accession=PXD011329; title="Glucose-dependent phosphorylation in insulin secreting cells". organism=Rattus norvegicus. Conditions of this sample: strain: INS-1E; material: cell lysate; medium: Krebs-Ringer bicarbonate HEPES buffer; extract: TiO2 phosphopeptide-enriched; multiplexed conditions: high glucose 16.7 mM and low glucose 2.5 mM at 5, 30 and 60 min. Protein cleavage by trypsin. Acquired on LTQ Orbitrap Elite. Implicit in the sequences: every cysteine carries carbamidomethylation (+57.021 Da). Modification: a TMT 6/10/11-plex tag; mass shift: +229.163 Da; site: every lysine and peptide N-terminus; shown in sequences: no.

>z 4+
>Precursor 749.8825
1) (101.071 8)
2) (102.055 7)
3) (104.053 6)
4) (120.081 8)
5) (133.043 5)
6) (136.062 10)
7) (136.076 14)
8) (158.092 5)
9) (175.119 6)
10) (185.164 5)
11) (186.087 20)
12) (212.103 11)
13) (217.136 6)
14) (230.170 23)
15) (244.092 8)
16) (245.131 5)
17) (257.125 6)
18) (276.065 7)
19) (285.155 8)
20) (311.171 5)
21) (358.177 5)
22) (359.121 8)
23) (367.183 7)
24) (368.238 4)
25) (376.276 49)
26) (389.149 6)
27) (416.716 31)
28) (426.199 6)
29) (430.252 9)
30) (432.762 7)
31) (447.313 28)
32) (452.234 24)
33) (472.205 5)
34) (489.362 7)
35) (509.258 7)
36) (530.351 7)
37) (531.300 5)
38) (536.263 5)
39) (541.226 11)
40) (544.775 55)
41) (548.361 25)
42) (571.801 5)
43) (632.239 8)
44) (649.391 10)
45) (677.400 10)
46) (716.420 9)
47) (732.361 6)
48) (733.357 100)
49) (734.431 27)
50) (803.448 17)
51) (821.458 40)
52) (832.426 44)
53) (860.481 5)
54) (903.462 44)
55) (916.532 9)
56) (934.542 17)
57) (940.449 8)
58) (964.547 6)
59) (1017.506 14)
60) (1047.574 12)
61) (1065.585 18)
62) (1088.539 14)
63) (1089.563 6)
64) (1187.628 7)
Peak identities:
102.06	Imm-E
104.05	Imm-M
133.04	Imm-C(cam)
158.09	internal AN-CO
186.09	internal AN
217.14	internal IM-CO
230.17	cleaved tag
244.09	internal DGA
245.13	internal IM
257.13	internal ANA
276.07	internal DC
285.16	internal VAN
359.12	internal DGAD
376.28	y1
389.15	internal DCI
430.25	b2
447.31	y2
530.35	y3-H2O
531.30	b3
548.36	y3
677.40	y4
716.42	y5-H2O
733.36	b5
734.43	y5
803.45	y6-H2O
821.46	y6
832.43	b6
903.46	b7
916.53	y7-H2O
934.54	y7
1017.51	b8
1047.57	y8-H2O
1065.59	y8
1088.54	b9
Ranked matches:
1) AETSDVANAVLDGADCIMLSGETAK, probability 99%
Formula: C119[13C]8H212N30[15N]2O46S2; Theoretical neutral mass: 2995.4884 Da; Share of listed intensity explained: 67%; Protein match: Pyruvate kinase PKLR (Pklr, P12928)